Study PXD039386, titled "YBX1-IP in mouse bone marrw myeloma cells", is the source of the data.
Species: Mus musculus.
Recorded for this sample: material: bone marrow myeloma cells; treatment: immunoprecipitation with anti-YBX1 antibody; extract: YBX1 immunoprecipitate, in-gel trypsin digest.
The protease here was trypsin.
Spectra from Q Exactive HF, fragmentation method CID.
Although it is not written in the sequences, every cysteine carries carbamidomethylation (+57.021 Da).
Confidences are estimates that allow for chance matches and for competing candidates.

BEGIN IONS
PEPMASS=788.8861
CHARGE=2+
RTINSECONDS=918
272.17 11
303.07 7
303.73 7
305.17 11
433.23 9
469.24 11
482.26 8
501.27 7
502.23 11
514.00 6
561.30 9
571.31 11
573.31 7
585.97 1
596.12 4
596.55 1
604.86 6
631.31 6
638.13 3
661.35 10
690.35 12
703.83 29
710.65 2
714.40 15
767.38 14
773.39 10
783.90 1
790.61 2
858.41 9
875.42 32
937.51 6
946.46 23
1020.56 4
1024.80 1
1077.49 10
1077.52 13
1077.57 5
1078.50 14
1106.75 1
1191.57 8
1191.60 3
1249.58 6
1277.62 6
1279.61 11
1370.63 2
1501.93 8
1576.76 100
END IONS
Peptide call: AVESLMAANEEKER (99%)
Modifications: none
Formula: C64H109N19O25S
Calculated monoisotopic mass: 1575.7563 Da
Precursor error: +0.9 ppm
Cleavages seen: 8 of 13
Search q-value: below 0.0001
From protein: Liprin-beta-1 (Ppfibp1, Q8C8U0)
Position in protein: 280-293
Measured neutral mass: 1575.758 Da
Residues whose order the peaks leave open: A1-V2, S4-L5, E11-R14
Assignments: b5-H2O at 482.26, y4 at 561.30, b6 at 631.31, y5 at 690.35, y12^2+ at 703.83, b8 at 773.39, y7 at 875.42, y8 at 946.46, y9 at 1077.49, y11 at 1277.62, precursor at 1576.76